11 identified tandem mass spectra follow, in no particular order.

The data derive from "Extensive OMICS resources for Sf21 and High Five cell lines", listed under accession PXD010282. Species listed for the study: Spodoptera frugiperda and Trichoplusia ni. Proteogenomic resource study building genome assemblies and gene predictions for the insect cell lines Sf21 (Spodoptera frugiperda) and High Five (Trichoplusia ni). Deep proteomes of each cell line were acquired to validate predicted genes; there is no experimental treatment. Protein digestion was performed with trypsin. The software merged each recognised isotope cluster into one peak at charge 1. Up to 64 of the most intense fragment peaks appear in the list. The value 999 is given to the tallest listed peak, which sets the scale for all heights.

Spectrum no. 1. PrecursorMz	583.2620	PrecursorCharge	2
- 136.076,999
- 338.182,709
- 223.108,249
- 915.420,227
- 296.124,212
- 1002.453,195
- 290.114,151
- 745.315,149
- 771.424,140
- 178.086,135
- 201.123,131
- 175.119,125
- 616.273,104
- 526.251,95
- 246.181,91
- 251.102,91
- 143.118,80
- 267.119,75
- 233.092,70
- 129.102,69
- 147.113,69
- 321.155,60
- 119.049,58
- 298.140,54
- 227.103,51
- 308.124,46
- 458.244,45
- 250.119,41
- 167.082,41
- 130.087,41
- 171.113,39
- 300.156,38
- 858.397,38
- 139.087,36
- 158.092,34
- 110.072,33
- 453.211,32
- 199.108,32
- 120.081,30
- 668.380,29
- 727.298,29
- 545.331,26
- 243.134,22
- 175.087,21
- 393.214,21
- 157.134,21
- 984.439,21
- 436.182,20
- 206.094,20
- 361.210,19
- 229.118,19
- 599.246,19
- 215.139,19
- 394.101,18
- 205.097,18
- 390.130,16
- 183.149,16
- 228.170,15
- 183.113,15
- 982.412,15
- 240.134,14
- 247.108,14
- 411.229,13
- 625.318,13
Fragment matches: 175.12 -> y1 +R; 338.18 -> y2 +Y; 453.21 -> y3 +D; 616.27 -> y4 +Y; 745.32 -> y5 +E; 858.40 -> y6 +L; 915.42 -> y7 +G; 1002.45 -> y8 +S; 251.10 -> b2 +YS; 308.12 -> b3 +G; 158.09 -> y1-NH3; 321.16 -> y2-NH3; 436.18 -> y3-NH3; 599.25 -> y4-NH3; 727.30 -> y5-H2O; 984.44 -> y8-H2O; 233.09 -> b2-H2O; 290.11 -> b3-H2O; 223.11 -> a2; 143.12 -> GL-CO internal; 171.11 -> GL internal; 215.14 -> LE-CO internal; 243.13 -> LE internal; 300.16 -> GLE internal; 136.08 -> immonium Y
Rank 1: YSGLEYDYR, 99%

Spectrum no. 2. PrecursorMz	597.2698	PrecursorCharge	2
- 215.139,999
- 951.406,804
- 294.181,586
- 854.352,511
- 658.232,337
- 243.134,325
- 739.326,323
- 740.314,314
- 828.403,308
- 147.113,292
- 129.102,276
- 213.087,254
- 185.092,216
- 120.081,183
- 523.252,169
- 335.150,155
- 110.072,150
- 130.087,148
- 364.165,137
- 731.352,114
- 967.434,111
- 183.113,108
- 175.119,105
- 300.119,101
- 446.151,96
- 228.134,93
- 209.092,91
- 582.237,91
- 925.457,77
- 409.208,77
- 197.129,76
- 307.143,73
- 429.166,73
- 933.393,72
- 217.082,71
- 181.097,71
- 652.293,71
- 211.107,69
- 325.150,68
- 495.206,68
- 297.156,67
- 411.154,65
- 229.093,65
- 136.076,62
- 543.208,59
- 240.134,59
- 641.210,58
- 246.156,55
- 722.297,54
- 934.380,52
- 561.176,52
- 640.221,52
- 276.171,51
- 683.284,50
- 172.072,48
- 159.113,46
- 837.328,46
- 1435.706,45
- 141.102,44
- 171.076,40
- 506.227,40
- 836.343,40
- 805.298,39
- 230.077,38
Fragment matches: 147.11 -> y1 +K; 294.18 -> y2 +F; 409.21 -> y3 +D; 523.25 -> y4 +N; 652.29 -> y5 +E; 739.33 -> y6 +S; 854.35 -> y7 +D; 951.41 -> y8 +P; 243.13 -> b2 +LE; 129.10 -> y1-H2O; 130.09 -> y1-NH3; 276.17 -> y2-H2O; 506.23 -> y4-NH3; 722.30 -> y6-NH3; 836.34 -> y7-H2O; 837.33 -> y7-NH3; 933.39 -> y8-H2O; 934.38 -> y8-NH3; 215.14 -> a2; 185.09 -> PD-CO internal; 213.09 -> PD internal; 217.08 -> SE internal; 230.08 -> ND internal; 300.12 -> PDS internal; 446.15 -> DSEN internal; 543.21 -> PDSEN internal; 658.23 -> PDSEND internal; 120.08 -> immonium F
Rank 1: LEPDSENDFK, 99%

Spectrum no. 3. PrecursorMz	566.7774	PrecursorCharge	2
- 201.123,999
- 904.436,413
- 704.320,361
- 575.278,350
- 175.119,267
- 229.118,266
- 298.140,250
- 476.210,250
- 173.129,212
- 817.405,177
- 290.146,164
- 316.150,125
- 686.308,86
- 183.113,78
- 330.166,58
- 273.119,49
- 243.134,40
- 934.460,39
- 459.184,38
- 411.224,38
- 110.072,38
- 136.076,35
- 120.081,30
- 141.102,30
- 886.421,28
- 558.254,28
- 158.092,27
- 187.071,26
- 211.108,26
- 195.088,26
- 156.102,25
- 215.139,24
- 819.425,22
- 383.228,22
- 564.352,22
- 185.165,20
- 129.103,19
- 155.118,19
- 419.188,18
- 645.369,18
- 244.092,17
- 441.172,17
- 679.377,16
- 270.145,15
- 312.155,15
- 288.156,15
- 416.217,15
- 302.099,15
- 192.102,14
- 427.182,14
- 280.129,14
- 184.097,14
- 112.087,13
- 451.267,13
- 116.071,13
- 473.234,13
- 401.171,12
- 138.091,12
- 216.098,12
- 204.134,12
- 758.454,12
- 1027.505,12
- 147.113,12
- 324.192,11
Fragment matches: 175.12 -> y1 +R; 290.15 -> y2 +D; 419.19 -> y3 +E; 476.21 -> y4 +G; 575.28 -> y5 +V; 704.32 -> y6 +E; 817.41 -> y7 +L; 904.44 -> y8 +S; 229.12 -> b2 +DL; 316.15 -> b3 +S; 158.09 -> y1-NH3; 273.12 -> y2-NH3; 459.18 -> y4-NH3; 686.31 -> y6-H2O; 886.42 -> y8-H2O; 211.11 -> b2-H2O; 298.14 -> b3-H2O; 411.22 -> b4-H2O; 201.12 -> a2; 288.16 -> a3; 187.07 -> GE internal; 215.14 -> LE-CO internal; 243.13 -> LE internal; 302.10 -> GED internal; 312.16 -> SLE-H2O internal; 330.17 -> SLE internal; 112.09 -> immonium R-NH3
Rank 1: DLSLEVGEDR, 99%

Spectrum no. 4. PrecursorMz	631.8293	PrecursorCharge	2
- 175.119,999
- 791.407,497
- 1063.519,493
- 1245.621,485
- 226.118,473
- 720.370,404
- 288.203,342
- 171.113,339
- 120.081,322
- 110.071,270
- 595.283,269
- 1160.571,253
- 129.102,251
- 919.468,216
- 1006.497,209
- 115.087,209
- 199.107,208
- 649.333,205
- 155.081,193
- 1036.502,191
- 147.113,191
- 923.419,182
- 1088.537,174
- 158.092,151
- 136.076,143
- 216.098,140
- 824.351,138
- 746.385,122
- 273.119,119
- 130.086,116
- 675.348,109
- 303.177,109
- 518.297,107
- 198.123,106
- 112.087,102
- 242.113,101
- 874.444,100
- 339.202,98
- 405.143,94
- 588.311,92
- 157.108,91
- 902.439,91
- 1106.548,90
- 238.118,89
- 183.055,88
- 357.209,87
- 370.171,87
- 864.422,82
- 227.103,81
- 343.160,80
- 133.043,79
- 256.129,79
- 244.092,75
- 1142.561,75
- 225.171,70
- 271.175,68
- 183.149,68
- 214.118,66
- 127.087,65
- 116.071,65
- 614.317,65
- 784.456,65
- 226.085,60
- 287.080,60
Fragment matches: 175.12 -> y1 +R; 588.31 -> y5; 864.42 -> y7 +FE; 1106.55 -> y9 +LE; 675.35 -> b5; 746.39 -> b6 +A; 874.44 -> b7 +Q; 1088.54 -> b9 +VD; 157.11 -> y1-H2O; 158.09 -> y1-NH3; 273.12 -> y2-NH3; 343.16 -> QVD internal; 112.09 -> immonium R-NH3; 120.08 -> immonium F
Rank 1: RLEFEAQVDR, 99%

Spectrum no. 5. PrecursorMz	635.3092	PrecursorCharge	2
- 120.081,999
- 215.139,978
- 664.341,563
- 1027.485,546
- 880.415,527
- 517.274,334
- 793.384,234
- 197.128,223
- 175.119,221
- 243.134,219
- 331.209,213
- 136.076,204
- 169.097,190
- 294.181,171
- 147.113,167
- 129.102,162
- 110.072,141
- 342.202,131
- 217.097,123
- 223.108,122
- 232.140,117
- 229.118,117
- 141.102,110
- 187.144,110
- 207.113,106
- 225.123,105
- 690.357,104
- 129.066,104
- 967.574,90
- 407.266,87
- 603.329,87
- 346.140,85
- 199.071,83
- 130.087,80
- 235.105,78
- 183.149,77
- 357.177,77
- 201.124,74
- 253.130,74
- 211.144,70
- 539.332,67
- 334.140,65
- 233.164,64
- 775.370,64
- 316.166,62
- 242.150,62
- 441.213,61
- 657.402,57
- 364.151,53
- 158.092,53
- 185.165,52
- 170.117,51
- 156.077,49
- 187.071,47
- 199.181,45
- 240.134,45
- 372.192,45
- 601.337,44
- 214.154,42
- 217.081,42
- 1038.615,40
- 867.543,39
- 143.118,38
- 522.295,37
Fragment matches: 175.12 -> y1 +R; 232.14 -> y2 +G; 331.21 -> y3 +V; 517.27 -> y5 +GE; 664.34 -> y6 +F; 793.38 -> y7 +E; 880.42 -> y8 +S; 1027.49 -> y9 +F; 243.13 -> b2 +EI; 158.09 -> y1-NH3; 775.37 -> y7-H2O; 225.12 -> b2-H2O; 372.19 -> b3-H2O; 215.14 -> a2; 187.07 -> GE internal; 199.07 -> SE-H2O internal; 201.12 -> EV-CO internal; 217.08 -> SE internal; 229.12 -> EV internal; 334.14 -> EFG internal; 346.14 -> FSE-H2O internal; 364.15 -> FSE internal; 120.08 -> immonium F
Rank 1: EIFSEFGEVGR, 99%

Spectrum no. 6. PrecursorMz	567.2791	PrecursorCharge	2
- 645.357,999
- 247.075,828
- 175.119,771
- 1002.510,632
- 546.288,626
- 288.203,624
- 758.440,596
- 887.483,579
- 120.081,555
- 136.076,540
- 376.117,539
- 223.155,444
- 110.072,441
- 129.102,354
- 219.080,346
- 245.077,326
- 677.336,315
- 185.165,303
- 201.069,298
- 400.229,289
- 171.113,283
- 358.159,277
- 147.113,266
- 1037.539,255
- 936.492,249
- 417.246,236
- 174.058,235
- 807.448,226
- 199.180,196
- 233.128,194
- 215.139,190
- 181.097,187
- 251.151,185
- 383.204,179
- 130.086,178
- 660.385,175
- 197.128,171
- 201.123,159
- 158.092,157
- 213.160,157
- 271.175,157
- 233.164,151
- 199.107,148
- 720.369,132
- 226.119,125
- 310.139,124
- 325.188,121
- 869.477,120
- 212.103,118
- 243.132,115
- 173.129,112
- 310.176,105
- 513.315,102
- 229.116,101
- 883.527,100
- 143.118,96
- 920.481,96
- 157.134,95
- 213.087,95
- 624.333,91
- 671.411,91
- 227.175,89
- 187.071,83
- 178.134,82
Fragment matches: 175.12 -> y1 +R; 288.20 -> y2 +L; 417.25 -> y3 +E; 546.29 -> y4 +E; 645.36 -> y5 +V; 758.44 -> y6 +L; 887.48 -> y7 +E; 1002.51 -> y8 +D; 247.08 -> b2 +MD; 376.12 -> b3 +E; 158.09 -> y1-NH3; 271.18 -> y2-NH3; 869.48 -> y7-H2O; 219.08 -> a2; 185.17 -> LV-CO internal; 201.12 -> VE-CO internal; 213.16 -> LV internal; 215.14 -> EL-CO internal; 229.12 -> VE internal; 243.13 -> EL internal; 245.08 -> DE internal; 358.16 -> DEL internal
Rank 1: MDELVEELR, 99%

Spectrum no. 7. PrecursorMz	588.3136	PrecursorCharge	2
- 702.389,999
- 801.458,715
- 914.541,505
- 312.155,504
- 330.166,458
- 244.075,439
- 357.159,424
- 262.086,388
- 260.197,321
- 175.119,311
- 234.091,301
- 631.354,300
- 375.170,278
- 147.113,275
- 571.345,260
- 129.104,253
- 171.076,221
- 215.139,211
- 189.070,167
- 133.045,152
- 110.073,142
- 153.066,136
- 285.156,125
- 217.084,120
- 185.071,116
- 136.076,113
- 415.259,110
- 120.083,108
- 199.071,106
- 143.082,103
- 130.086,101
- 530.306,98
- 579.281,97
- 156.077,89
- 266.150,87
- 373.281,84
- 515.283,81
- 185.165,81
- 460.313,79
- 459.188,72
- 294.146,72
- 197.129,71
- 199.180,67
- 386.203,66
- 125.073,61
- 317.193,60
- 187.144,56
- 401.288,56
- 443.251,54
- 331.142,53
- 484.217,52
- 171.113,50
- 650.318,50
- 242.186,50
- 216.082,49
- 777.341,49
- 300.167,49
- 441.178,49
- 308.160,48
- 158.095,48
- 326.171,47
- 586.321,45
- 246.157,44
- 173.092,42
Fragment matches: 175.12 -> y1 +R; 246.16 -> y2 +A; 317.19 -> y3 +A; 530.31 -> y5 +NV; 631.35 -> y6 +T; 702.39 -> y7 +A; 801.46 -> y8 +V; 914.54 -> y9 +L; 262.09 -> b2 +C(cam)T; 375.17 -> b3 +L; 158.10 -> y1-NH3; 300.17 -> y3-NH3; 244.08 -> b2-H2O; 357.16 -> b3-H2O; 133.05 -> a1; 234.09 -> a2; 143.08 -> AA internal; 171.11 -> VA internal; 173.09 -> AT internal; 187.14 -> TL-CO internal; 197.13 -> TL-H2O internal; 215.14 -> TL internal; 285.16 -> NVA internal; 386.20 -> VATN internal
Rank 1: C(cam)TLVATNVAAR, 99%

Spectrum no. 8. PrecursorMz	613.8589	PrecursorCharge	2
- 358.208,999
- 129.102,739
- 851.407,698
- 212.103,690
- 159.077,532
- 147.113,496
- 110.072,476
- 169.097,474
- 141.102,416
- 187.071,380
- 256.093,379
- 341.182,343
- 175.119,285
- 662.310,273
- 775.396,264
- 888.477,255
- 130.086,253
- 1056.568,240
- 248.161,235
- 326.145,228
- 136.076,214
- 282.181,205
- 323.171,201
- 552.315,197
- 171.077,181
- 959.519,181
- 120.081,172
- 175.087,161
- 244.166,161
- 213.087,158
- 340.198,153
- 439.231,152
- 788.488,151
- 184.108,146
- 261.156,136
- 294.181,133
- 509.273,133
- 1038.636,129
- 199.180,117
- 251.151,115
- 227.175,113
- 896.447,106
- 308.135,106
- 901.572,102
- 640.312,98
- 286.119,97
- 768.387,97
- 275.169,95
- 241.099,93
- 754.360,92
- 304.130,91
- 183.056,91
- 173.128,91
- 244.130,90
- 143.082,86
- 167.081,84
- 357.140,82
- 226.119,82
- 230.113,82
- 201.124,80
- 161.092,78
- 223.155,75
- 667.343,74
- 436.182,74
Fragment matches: 147.11 -> y1 +K; 248.16 -> y2 +T; 788.49 -> y7; 901.57 -> y8 +L; 1038.64 -> y9 +H; 326.15 -> b3 +TSH; 439.23 -> b4 +L; 552.32 -> b5 +I; 129.10 -> y1-H2O; 130.09 -> y1-NH3; 171.08 -> b2-H2O; 308.14 -> b3-H2O; 161.09 -> a2; 110.07 -> immonium H
Rank 1: TSHLINSLITK, 90%; else TSHLLNSIITK, 5%
Leucine and isoleucine cannot be told apart here.

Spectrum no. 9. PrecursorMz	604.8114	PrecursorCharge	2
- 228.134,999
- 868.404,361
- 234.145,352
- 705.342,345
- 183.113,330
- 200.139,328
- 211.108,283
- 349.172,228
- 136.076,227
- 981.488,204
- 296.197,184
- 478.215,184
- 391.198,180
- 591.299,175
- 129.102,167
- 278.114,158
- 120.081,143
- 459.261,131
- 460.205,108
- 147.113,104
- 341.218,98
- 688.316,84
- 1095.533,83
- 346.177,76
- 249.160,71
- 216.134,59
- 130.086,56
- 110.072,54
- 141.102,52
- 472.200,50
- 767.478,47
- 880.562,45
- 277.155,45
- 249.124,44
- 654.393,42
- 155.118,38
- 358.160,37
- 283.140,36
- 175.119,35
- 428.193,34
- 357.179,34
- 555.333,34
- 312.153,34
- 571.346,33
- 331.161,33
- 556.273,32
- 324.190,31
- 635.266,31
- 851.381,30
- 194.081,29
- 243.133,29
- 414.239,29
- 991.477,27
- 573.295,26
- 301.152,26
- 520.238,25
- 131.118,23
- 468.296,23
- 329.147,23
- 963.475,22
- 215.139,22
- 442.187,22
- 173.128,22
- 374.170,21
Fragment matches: 147.11 -> y1 +K; 234.15 -> y2 +S; 349.17 -> y3 +D; 478.22 -> y4 +E; 591.30 -> y5 +L; 705.34 -> y6 +N; 868.40 -> y7 +Y; 981.49 -> y8 +L; 1095.53 -> y9 +N; 228.13 -> b2 +LN; 341.22 -> b3 +L; 129.10 -> y1-H2O; 130.09 -> y1-NH3; 216.13 -> y2-H2O; 331.16 -> y3-H2O; 460.21 -> y4-H2O; 688.32 -> y6-NH3; 851.38 -> y7-NH3; 963.48 -> y8-H2O; 211.11 -> b2-NH3; 324.19 -> b3-NH3; 200.14 -> a2; 215.14 -> LE-CO internal; 243.13 -> LE internal; 249.16 -> LY-CO internal; 277.16 -> LY internal; 278.11 -> YN internal; 357.18 -> NLE internal; 358.16 -> LED internal; 391.20 -> NLY internal; 472.20 -> NLED internal; 520.24 -> YNLE internal; 136.08 -> immonium Y
Rank 1: LNLYNLEDSK, 99%

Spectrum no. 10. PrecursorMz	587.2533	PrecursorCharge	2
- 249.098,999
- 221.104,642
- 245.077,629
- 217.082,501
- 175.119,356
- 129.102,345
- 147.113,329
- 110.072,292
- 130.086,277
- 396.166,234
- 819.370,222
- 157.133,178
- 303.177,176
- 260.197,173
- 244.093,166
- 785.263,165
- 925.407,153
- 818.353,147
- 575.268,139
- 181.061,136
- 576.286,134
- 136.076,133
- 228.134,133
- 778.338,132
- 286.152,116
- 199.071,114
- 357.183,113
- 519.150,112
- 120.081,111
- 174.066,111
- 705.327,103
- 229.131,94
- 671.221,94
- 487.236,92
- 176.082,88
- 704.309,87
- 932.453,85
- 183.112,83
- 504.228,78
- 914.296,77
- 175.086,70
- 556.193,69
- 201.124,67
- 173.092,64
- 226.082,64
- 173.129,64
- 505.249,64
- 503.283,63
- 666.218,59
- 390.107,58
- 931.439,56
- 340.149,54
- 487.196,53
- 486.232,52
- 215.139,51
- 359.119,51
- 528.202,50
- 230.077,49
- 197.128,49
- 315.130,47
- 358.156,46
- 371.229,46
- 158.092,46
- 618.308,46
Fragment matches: 147.11 -> y1 +K; 260.20 -> y2 +L; 503.28 -> y4 +NE; 618.31 -> y5 +D; 778.34 -> y6 +C(cam); 925.41 -> y7 +F; 249.10 -> b2 +(pyro)-QH; 396.17 -> b3 +F; 556.19 -> b4 +C(cam); 671.22 -> b5 +D; 785.26 -> b6 +N; 129.10 -> y1-H2O; 130.09 -> y1-NH3; 371.23 -> y3-H2O; 221.10 -> a2; 528.20 -> a4; 226.08 -> NE-H2O internal; 230.08 -> DN internal; 244.09 -> NE internal; 359.12 -> DNE internal; 390.11 -> C(cam)DN internal; 519.15 -> C(cam)DNE internal; 110.07 -> immonium H; 120.08 -> immonium F
Rank 1: (pyro)-QHFC(cam)DNELK, 99%

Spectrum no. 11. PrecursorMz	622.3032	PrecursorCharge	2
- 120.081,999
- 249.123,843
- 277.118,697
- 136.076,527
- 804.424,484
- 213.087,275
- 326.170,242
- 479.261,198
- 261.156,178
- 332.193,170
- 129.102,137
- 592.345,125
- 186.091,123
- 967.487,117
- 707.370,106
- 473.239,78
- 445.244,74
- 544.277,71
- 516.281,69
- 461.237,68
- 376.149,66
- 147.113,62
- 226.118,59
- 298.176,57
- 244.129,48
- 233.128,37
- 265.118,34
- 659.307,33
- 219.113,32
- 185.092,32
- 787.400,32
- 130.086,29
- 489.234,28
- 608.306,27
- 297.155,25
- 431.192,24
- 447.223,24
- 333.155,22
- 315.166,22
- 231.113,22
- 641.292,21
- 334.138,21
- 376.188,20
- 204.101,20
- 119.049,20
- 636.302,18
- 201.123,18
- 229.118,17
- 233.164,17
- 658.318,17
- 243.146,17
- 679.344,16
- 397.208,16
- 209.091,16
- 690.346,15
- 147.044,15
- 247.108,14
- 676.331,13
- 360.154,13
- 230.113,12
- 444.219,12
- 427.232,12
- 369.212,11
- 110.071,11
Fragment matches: 147.11 -> y1 +K; 261.16 -> y2 +N; 332.19 -> y3 +A; 479.26 -> y4 +F; 592.35 -> y5 +I; 707.37 -> y6 +D; 804.42 -> y7 +P; 967.49 -> y8 +Y; 277.12 -> b2 +FE; 129.10 -> y1-H2O; 130.09 -> y1-NH3; 243.15 -> y2-H2O; 244.13 -> y2-NH3; 315.17 -> y3-NH3; 690.35 -> y6-NH3; 787.40 -> y7-NH3; 249.12 -> a2; 185.09 -> PD-CO internal; 201.12 -> DI-CO internal; 213.09 -> PD internal; 219.11 -> FA internal; 229.12 -> DI internal; 326.17 -> PDI internal; 333.16 -> FAN internal; 376.15 -> YPD internal; 376.19 -> DIF internal; 447.22 -> DIFA internal; 473.24 -> PDIF internal; 489.23 -> YPDI internal; 544.28 -> PDIFA internal; 658.32 -> PDIFAN internal; 120.08 -> immonium F; 136.08 -> immonium Y
Rank 1: FEYPDIFANK, 99%